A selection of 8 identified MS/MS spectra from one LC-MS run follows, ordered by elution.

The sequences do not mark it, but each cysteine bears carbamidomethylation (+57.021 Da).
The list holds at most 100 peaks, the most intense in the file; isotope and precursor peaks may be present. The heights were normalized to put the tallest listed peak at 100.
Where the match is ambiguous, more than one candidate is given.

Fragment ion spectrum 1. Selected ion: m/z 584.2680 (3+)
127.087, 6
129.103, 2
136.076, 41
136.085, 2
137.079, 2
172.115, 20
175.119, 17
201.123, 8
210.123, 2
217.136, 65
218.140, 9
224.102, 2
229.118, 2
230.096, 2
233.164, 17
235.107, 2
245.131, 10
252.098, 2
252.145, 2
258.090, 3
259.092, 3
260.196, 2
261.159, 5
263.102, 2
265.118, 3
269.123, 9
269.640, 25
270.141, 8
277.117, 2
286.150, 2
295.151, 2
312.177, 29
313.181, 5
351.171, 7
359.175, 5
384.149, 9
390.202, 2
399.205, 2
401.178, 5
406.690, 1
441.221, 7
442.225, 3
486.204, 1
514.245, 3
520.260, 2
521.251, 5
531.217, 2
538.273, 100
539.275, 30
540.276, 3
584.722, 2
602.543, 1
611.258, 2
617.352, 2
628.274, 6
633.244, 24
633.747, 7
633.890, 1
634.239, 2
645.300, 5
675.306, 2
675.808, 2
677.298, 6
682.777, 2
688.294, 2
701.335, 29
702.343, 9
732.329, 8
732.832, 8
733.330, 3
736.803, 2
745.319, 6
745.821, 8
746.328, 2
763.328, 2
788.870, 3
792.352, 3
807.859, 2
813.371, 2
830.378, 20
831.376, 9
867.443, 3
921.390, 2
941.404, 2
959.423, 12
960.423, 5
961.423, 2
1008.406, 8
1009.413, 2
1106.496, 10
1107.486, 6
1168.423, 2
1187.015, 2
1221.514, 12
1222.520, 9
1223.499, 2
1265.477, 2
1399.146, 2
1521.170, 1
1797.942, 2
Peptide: [Carbamyl]-MINKDFEEYPEHR
ID confidence: 99%
Could also be: nothing close
Modified residues: carbamylation on the N-terminus
Observed mass: 1749.782 Da
Fragment ions: y1 at 175.119, y2 at 312.177, y3 at 441.221, y4 at 538.273, y4++ at 269.640, y5 at 701.335, y5++ at 351.171, y6 at 830.378, y7 at 959.423, y8 at 1106.496, y9 at 1221.514, y9++ at 611.258, y10++ at 675.306, y11++ at 732.329, y12++ at 788.870, b5 at 645.300, y2-NH3 at 295.151, y4-H2O at 520.260, y4-NH3 at 521.251, y6-H2O++ at 406.690, y7-H2O at 941.404, b5-NH3 at 628.274, internal DF-CO at 235.107, internal EE at 259.092, internal DF at 263.102, internal FE at 277.117, imm(Y) at 136.076, imm(Y) 13C at 137.079, y4++ 13C at 270.141, y2 13C at 313.181, y3 13C at 442.225, y4 13C at 539.275, y4 13C2 at 540.276, y10++ 13C at 675.808, y5 13C at 702.343, y11++ 13C at 732.832, y11++ 13C2 at 733.330, y6 13C at 831.376, y7 13C at 960.423, y7 13C2 at 961.423, y9 13C at 1222.520

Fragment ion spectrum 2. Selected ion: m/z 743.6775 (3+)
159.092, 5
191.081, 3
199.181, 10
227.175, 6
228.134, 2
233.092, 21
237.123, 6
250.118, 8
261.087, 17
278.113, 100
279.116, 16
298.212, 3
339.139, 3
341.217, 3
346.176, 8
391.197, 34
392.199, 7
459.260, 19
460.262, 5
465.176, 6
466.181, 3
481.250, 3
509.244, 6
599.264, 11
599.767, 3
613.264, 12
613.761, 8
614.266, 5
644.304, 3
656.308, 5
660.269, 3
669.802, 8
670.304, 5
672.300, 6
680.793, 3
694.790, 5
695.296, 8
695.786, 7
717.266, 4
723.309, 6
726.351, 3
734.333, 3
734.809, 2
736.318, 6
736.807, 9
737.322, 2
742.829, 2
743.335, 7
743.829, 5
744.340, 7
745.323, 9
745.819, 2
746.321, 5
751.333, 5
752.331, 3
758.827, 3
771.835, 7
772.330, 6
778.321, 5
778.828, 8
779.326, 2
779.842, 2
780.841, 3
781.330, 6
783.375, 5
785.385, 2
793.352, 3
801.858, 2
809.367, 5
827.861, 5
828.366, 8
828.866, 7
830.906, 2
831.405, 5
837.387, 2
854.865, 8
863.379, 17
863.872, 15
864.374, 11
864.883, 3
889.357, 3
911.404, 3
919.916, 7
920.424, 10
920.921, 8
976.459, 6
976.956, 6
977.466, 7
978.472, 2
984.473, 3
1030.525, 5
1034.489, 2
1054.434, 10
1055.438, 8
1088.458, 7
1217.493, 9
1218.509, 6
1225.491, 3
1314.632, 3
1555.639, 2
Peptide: YNLIAVSNHYGGMGGGHYTAF
ID confidence: 99%
Could also be: nothing close
Modified residues: none
Observed mass: 2228.011 Da
Fragment ions: y2 at 237.123, y8 at 809.367, y11 at 1054.434, y12 at 1217.493, y14++ at 734.809, y15 at 1555.639, y15++ at 778.321, y16++ at 827.861, y17++ at 863.379, y18++ at 919.916, y19++ at 976.459, b2 at 278.113, b3 at 391.197, y7-H2O at 734.333, y17-NH3++ at 854.865, y18-NH3++ at 911.404, b2-NH3 at 261.087, a2 at 250.118, internal LI-CO at 199.181, internal LI at 227.175, internal NL at 228.134, internal LIA at 298.212, internal SNH at 339.139, internal NLI at 341.217, b2 13C at 279.116, b3 13C at 392.199, y15++ 13C at 778.828, y15++ 13C2 at 779.326, y16++ 13C at 828.366, y16++ 13C2 at 828.866, y18++ 13C at 920.424, y18++ 13C2 at 920.921, y19++ 13C at 976.956, y19++ 13C2 at 977.466, y11 13C at 1055.438

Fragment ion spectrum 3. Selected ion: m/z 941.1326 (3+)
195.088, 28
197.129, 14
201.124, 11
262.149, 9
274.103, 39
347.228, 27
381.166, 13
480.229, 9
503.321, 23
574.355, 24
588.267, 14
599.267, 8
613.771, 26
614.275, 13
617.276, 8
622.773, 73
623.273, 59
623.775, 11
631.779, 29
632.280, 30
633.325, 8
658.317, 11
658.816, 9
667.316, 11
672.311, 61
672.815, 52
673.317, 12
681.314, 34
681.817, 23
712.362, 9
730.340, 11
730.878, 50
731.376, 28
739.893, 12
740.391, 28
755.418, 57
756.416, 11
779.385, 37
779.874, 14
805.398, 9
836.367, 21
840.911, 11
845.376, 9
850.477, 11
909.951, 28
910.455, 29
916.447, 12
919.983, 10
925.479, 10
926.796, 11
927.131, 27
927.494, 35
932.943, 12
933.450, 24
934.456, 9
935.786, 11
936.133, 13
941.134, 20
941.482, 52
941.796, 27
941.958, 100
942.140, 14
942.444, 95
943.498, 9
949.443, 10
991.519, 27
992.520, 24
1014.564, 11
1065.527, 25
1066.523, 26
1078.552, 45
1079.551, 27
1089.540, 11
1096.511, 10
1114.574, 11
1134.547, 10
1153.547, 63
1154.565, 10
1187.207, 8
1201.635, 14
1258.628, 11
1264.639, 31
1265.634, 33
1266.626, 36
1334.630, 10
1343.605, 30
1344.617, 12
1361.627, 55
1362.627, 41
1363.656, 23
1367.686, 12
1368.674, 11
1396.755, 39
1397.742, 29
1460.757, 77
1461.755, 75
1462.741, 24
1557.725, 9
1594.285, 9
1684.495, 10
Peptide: HGWVLGEHGDSSVPVWSGM[Oxidation]NVAGVSLK
ID confidence: 99%
Could also be: nothing close
Modified residues: oxidation on M19
Observed mass: 2820.376 Da
Fragment ions: y3 at 347.228, y5 at 503.321, y6 at 574.355, y10 at 991.519, y11 at 1078.552, y12 at 1264.639, y14 at 1460.757, y14++ at 730.878, b2 at 195.088, b3 at 381.166, b4 at 480.229, b7 at 779.385, b8 at 916.447, b11++ at 588.267, b12++ at 631.779, b13 at 1361.627, b13++ at 681.314, b15 at 1557.725, y14-CH4SO at 1396.755, b12-H2O++ at 622.773, b13-H2O at 1343.605, b13-H2O++ at 672.311, prec+++ at 941.134, internal VP at 197.129, internal SL at 201.124, b12-H2O++ 13C at 623.273, b12-H2O++ 13C2 at 623.775, b12++ 13C at 632.280, b13-H2O++ 13C at 672.815, b13-H2O++ 13C2 at 673.317, b13++ 13C at 681.817, y14++ 13C at 731.376, y10 13C at 992.520, y11 13C at 1079.551, y12 13C at 1265.634, b13-H2O 13C at 1344.617, b13 13C at 1362.627, y14 13C at 1461.755

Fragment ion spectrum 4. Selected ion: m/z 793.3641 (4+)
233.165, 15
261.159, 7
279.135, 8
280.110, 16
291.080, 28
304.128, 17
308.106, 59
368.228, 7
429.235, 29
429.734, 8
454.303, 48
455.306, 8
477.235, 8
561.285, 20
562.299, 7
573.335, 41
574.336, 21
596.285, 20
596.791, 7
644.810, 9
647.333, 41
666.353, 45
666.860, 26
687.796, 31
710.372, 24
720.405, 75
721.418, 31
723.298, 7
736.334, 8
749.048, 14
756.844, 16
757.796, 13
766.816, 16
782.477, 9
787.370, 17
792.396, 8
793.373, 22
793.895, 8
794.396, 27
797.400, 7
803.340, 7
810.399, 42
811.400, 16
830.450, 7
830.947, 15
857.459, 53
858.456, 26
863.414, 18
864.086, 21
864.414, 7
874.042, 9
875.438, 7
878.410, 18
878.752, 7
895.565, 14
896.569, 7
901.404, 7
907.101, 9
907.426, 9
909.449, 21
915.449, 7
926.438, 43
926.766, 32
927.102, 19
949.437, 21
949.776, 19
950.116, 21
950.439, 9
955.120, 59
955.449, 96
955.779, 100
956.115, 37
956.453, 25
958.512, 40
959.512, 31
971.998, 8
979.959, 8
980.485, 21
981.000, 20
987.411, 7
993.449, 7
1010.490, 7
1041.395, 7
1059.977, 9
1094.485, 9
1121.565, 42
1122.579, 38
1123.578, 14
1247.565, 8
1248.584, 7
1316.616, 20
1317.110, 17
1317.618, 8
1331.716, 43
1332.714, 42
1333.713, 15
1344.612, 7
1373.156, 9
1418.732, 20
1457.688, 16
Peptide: FCSGMDNDFHHYGLASPIYTHFTSPIR
ID confidence: 99%
Could also be: nothing close
Modified residues: only the fixed ones
Observed mass: 3169.427 Da
Fragment ions: y5 at 573.335, y6 at 720.405, y7 at 857.459, y7++ at 429.235, y8 at 958.512, y9 at 1121.565, y9++ at 561.285, y11 at 1331.716, y11++ at 666.353, y12 at 1418.732, y15++ at 830.450, y22+++ at 863.414, y23+++ at 907.101, y25+++ at 955.120, b2 at 308.106, y3-NH3 at 368.228, y17-NH3++ at 971.998, a2 at 280.110, y7++ 13C at 429.734, y5 13C at 574.336, y11++ 13C at 666.860, y7 13C at 858.456, y25+++ 13C at 955.449, y25+++ 13C2 at 955.779, y25+++ 13C3 at 956.115, y8 13C at 959.512, y9 13C at 1122.579, y9 13C2 at 1123.578, y11 13C at 1332.714, y11 13C2 at 1333.713

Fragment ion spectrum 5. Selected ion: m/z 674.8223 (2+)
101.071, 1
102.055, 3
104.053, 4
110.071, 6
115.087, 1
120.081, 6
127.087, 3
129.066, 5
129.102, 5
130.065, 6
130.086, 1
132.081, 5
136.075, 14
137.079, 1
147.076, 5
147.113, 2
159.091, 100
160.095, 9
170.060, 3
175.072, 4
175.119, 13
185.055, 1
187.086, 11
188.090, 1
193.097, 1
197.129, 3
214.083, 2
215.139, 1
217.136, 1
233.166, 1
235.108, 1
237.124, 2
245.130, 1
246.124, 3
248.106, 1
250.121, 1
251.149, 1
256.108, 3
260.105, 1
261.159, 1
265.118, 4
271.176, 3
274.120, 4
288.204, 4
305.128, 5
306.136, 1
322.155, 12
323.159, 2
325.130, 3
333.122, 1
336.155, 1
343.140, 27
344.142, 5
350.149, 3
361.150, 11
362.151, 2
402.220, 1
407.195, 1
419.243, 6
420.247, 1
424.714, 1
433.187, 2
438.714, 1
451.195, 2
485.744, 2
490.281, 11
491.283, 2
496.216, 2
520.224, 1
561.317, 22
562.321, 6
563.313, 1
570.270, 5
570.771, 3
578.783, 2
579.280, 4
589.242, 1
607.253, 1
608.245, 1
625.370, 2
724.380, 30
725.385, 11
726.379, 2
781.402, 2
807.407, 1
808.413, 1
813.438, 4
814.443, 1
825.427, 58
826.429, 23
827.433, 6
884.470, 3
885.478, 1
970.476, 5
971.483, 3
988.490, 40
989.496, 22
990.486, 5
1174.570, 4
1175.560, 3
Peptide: SSWYTYAAMLR
ID confidence: 99%
Could also be: nothing close
Modified residues: none
Observed mass: 1347.630 Da
Fragment ions: y1 at 175.119, y2 at 288.204, y3 at 419.243, y4 at 490.281, y5 at 561.317, y6 at 724.380, y7 at 825.427, y8 at 988.490, y9 at 1174.570, b2 at 175.072, b3 at 361.150, y2-NH3 at 271.176, y3-NH3 at 402.220, y8-H2O at 970.476, y8-H2O++ at 485.744, y9-H2O++ at 578.783, y9-NH3++ at 579.280, b3-H2O at 343.140, b5-H2O at 607.253, a2 at 147.076, internal ML-CO at 217.136, internal YA at 235.108, internal YT-CO at 237.124, internal ML at 245.130, internal SW-CO at 246.124, internal SW-H2O at 256.108, internal YT at 265.118, internal SW at 274.120, internal WY-CO at 322.155, internal TYA at 336.155, internal WY at 350.149, internal TYAA at 407.195, internal WYT-H2O at 433.187, internal WYT at 451.195, imm(M) at 104.053, imm(Y) at 136.075, imm(W) at 159.091, imm(Y) 13C at 137.079, imm(W) 13C at 160.095, internal WY-CO 13C at 323.159, b3-H2O 13C at 344.142, b3 13C at 362.151, y3 13C at 420.247, y4 13C at 491.283, y5 13C at 562.321, y6 13C at 725.385, y7 13C at 826.429, y7 13C2 at 827.433, y8-H2O 13C at 971.483, y8 13C at 989.496

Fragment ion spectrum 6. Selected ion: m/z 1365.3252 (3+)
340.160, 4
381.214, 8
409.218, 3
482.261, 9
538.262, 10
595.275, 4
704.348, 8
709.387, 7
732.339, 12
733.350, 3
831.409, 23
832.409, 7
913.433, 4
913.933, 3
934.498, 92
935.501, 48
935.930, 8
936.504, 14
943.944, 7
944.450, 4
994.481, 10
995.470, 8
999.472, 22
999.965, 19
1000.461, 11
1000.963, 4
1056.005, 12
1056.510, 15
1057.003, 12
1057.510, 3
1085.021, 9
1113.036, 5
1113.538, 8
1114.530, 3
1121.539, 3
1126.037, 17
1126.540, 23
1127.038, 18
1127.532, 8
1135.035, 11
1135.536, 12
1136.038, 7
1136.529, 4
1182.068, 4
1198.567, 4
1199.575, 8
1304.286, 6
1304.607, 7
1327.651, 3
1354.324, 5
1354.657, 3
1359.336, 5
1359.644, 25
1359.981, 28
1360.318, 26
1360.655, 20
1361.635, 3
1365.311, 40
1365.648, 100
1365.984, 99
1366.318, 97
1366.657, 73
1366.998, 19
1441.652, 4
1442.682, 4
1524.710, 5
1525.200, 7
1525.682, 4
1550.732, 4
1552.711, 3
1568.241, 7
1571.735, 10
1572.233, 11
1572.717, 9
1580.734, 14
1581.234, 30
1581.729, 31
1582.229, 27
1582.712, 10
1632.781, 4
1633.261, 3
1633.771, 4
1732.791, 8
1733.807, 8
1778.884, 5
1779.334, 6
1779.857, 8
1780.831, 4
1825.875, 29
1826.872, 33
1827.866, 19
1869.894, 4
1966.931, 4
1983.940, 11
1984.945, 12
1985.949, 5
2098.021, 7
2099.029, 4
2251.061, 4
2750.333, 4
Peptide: AISHEGHVYGFGLSNYHQLGTPGTESCFIPQNLTSFK
ID confidence: 99%
Could also be: nothing close
Modified residues: only the fixed ones
Observed mass: 4092.954 Da
Fragment ions: y3 at 381.214, y4 at 482.261, y6 at 709.387, y8 at 934.498, y16 at 1825.875, y16++ at 913.433, y18 at 1983.940, y20++ at 1113.036, y28++ at 1550.732, y32++ at 1778.884, b4 at 409.218, b5 at 538.262, b6 at 595.275, b7 at 732.339, b8 at 831.409, b9 at 994.481, b11 at 1198.567, b16 at 1732.791, b17 at 1869.894, b18++ at 999.472, b19++ at 1056.005, b21++ at 1135.035, b29++ at 1580.734, y18-NH3 at 1966.931, b15-NH3 at 1552.711, b21-H2O at 2251.061, b21-H2O++ at 1126.037, b26-H2O++ at 1361.635, b27-H2O++ at 1441.652, b29-H2O++ at 1571.735, a7 at 704.348, prec-H2O+++ at 1359.336, prec-NH3+++ at 1359.644, prec+++ at 1365.311, internal PQN at 340.160, b8 13C at 832.409, y16++ 13C at 913.933, y8 13C at 935.501, y8 13C2 at 936.504, b18++ 13C at 999.965, b18++ 13C2 at 1000.461, b18++ 13C3 at 1000.963, b19++ 13C at 1056.510, b19++ 13C2 at 1057.003, b19++ 13C3 at 1057.510, y20++ 13C at 1113.538, b21-H2O++ 13C at 1126.540, b21-H2O++ 13C2 at 1127.038, b21-H2O++ 13C3 at 1127.532, b21++ 13C at 1135.536, b21++ 13C2 at 1136.038, prec-NH3+++ 13C at 1359.981, prec-NH3+++ 13C2 at 1360.318, prec-NH3+++ 13C3 at 1360.655, prec+++ 13C at 1365.648, prec+++ 13C2 at 1365.984, prec+++ 13C3 at 1366.318, b29-H2O++ 13C at 1572.233, b29++ 13C at 1581.234, b29++ 13C2 at 1581.729, b29++ 13C3 at 1582.229, b16 13C at 1733.807, y16 13C at 1826.872, y16 13C2 at 1827.866, y18 13C at 1984.945, y18 13C2 at 1985.949

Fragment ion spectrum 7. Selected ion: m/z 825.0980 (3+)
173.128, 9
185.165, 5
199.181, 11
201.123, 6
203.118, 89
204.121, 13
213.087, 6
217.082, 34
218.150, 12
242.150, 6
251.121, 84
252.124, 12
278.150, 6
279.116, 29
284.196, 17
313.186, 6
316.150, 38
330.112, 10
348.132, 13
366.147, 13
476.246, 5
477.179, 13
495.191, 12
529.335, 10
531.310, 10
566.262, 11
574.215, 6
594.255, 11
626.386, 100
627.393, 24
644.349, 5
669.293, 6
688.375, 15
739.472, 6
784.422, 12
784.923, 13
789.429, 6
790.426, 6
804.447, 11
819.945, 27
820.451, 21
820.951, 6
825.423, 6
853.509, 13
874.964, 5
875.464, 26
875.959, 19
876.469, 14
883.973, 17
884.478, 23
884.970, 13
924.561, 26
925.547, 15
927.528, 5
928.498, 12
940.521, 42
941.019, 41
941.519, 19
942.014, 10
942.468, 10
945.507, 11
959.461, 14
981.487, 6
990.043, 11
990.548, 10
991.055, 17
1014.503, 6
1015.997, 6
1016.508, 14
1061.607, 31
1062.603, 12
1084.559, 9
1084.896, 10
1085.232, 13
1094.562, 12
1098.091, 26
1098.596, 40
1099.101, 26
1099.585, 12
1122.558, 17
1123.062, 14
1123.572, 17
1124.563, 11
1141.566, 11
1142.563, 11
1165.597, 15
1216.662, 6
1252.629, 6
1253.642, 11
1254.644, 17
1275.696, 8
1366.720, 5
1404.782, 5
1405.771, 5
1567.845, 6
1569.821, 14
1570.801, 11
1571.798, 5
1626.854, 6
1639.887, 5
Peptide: FMSEVIQAYETLHANLPPTLAK
ID confidence: 99%
Could also be: nothing close
Modified residues: none
Observed mass: 2472.272 Da
Fragment ions: y2 at 218.150, y5 at 529.335, y6 at 626.386, y7 at 739.472, y8 at 853.509, y9 at 924.561, y10 at 1061.607, y10++ at 531.310, y13 at 1404.782, y14 at 1567.845, y14++ at 784.422, y15++ at 819.945, y16++ at 883.973, y17++ at 940.521, y18++ at 990.043, y20++ at 1098.091, b2 at 279.116, b3 at 366.147, b4 at 495.191, b5 at 594.255, y2-NH3 at 201.123, y16-H2O++ at 874.964, y16-NH3++ at 875.464, b3-H2O at 348.132, b4-H2O at 477.179, a2 at 251.121, a5 at 566.262, internal SE at 217.082, internal IQ at 242.150, internal IQA at 313.186, internal SEV at 316.150, internal IQAY at 476.246, a2 13C at 252.124, y6 13C at 627.393, y14++ 13C at 784.923, y15++ 13C at 820.451, y15++ 13C2 at 820.951, y16-NH3++ 13C at 875.959, y16-NH3++ 13C2 at 876.469, y16++ 13C at 884.478, y17++ 13C at 941.019, y17++ 13C2 at 941.519, y17++ 13C3 at 942.014, y18++ 13C at 990.548, y18++ 13C2 at 991.055, y10 13C at 1062.603, y20++ 13C at 1098.596, y20++ 13C2 at 1099.101

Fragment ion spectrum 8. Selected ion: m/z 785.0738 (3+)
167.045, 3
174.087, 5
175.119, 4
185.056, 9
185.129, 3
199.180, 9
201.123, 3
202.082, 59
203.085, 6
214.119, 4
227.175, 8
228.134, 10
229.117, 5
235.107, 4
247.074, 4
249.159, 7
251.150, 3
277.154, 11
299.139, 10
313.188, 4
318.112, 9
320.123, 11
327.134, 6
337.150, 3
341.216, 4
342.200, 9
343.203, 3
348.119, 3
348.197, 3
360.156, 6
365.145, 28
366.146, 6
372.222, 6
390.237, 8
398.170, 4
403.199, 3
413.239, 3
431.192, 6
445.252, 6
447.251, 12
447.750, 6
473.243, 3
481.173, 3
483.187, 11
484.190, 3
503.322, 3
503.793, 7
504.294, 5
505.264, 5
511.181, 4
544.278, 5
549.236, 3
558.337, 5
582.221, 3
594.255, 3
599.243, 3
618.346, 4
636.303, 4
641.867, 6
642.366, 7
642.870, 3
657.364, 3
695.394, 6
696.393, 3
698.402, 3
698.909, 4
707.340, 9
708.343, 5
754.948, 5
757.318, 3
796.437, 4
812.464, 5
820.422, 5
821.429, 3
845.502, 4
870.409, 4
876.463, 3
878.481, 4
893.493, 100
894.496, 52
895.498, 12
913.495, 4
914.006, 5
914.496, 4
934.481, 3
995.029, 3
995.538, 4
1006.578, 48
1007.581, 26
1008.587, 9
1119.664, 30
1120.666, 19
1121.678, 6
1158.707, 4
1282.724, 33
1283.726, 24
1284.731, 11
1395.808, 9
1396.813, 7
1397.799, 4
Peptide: SNYYAMDLLYILPTHIQAAR
ID confidence: 99%
Could also be: nothing close
Modified residues: none
Observed mass: 2352.200 Da
Fragment ions: y1 at 175.119, y4 at 445.252, y5 at 558.337, y6 at 695.394, y6++ at 348.197, y7 at 796.437, y8 at 893.493, y8++ at 447.251, y9 at 1006.578, y9++ at 503.793, y10 at 1119.664, y11 at 1282.724, y11++ at 641.867, y12 at 1395.808, y12++ at 698.402, y13++ at 754.948, y14++ at 812.464, y16++ at 913.495, y17++ at 995.029, b2 at 202.082, b3 at 365.145, b5 at 599.243, y8-NH3 at 876.463, b2-NH3 at 185.056, b3-NH3 at 348.119, b4-NH3 at 511.181, b5-NH3 at 582.221, a2 at 174.087, a3 at 337.150, internal LL-CO at 199.180, internal DL-CO at 201.123, internal AM at 203.085, internal LL at 227.175, internal DL at 229.117, internal YA at 235.107, internal MD at 247.074, internal LY-CO at 249.159, internal HI at 251.150, internal LY at 277.154, internal YY-CO at 299.139, internal IQA at 313.188, internal AMD at 318.112, internal YY at 327.134, internal DLL at 342.200, internal MDL at 360.156, internal YAM at 366.146, internal LLY at 390.237, internal YYA at 398.170, internal AMDL at 431.192, internal MDLL at 473.243, internal YAMD at 481.173, internal LLYI at 503.322, internal DLLY at 505.264, internal DLL 13C at 343.203, y8++ 13C at 447.750, y9++ 13C at 504.294, y11++ 13C at 642.366, y11++ 13C2 at 642.870, y6 13C at 696.393, y12++ 13C at 698.909, y8 13C at 894.496, y8 13C2 at 895.498, y17++ 13C at 995.538, y9 13C at 1007.581, y9 13C2 at 1008.587, y10 13C at 1120.666, y10 13C2 at 1121.678, y11 13C at 1283.726, y11 13C2 at 1284.731, y12 13C at 1396.813

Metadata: The sample is from Homo sapiens. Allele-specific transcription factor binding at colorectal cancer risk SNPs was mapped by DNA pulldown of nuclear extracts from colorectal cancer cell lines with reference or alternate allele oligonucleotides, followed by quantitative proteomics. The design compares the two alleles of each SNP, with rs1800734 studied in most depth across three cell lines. Recorded for this sample: strain: LoVo. Fragmentation used: HCD.